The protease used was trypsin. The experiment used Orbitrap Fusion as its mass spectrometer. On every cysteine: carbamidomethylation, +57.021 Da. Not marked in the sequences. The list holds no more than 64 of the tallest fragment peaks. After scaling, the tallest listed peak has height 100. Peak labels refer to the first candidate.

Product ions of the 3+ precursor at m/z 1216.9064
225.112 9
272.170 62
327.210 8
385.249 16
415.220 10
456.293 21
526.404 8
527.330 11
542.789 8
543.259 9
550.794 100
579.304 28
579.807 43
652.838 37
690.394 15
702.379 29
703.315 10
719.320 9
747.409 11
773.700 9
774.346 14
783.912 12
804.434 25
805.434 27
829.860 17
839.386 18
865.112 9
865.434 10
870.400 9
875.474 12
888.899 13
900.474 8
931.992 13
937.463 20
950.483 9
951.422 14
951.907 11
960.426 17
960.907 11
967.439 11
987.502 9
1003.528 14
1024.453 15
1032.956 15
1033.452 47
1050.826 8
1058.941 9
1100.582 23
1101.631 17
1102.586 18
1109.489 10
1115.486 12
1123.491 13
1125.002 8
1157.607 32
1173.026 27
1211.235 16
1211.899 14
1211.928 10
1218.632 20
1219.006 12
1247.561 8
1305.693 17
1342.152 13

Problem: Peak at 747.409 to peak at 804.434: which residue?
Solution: The two peaks differ by 57.025; this matches glycine (G), residue mass 57.021.

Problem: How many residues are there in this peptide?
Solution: 33 amino acid residues.

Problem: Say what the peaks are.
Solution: 272.170 = y2 +PR, 385.249 = y3 +L, 456.293 = y4 +A, 527.330 = y5 +A, 690.394 = y6 +Y, 747.409 = y7 +G, 804.434 = y8 +G, 875.474 = y9 +A, 1003.528 = y10 +Q, 1100.582 = y11 +P, 550.794 = y11²⁺, 1157.607 = y12 +G, 579.304 = y12²⁺, 652.838 = y13²⁺ +F, 702.379 = y14²⁺ +V, 783.912 = y15²⁺ +Y, 865.434 = y16²⁺ +Y, 937.463 = y18²⁺ +GS, 415.220 = b4, 839.386 = b7 +YNF, 967.439 = b8 +Q, 1211.235 = precursor-NH3³⁺

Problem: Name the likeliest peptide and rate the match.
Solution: ITAEYNFQYANMTEVGSYYVFGPQAGGYAALPR
How sure: confident

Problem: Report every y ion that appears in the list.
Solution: y2, y3, y4, y5, y6, y7, y8, y9, y10, y11, y12, y13, y14, y15, y16 and y18.